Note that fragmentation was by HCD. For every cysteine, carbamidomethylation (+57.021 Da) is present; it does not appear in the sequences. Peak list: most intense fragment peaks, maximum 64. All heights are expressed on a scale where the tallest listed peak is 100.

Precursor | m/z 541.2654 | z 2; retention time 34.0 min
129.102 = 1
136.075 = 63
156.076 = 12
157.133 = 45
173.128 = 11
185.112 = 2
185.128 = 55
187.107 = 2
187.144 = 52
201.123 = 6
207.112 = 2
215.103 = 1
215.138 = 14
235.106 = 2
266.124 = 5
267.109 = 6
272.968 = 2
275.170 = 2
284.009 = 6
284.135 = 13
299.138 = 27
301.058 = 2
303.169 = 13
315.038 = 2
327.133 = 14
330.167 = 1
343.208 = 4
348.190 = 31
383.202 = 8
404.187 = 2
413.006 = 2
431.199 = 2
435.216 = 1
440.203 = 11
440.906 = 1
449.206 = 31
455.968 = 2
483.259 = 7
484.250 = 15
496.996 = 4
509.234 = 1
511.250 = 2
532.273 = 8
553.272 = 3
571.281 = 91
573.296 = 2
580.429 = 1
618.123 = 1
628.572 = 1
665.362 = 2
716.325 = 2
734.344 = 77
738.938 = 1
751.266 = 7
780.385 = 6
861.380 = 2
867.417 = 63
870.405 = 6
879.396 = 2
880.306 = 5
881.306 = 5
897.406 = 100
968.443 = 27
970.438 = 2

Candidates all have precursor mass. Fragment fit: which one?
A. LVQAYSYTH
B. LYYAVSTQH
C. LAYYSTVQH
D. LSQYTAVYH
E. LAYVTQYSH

Answer: C

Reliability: secure
Annotation:
897.406,y7+
571.281,y5+
734.344,y6+
136.075,imm Y
185.128,b2+
157.133,a2+
348.190,b3+
449.206,y7++
299.138,internal-YY-CO
968.443,y8+
484.250,y4+
327.133,internal-YY
284.135,y2+
156.076,y1+
440.203,y7-H2O++
173.128,internal-TV-CO
383.202,y3+
483.259,a4+
267.109,y2-NH3+
201.123,internal-TV
780.385,b7-H2O+
266.124,y2-H2O+
553.272,y5-H2O+
879.396,y7-H2O+
511.250,b4+
207.112,internal-AY-CO
235.106,internal-AY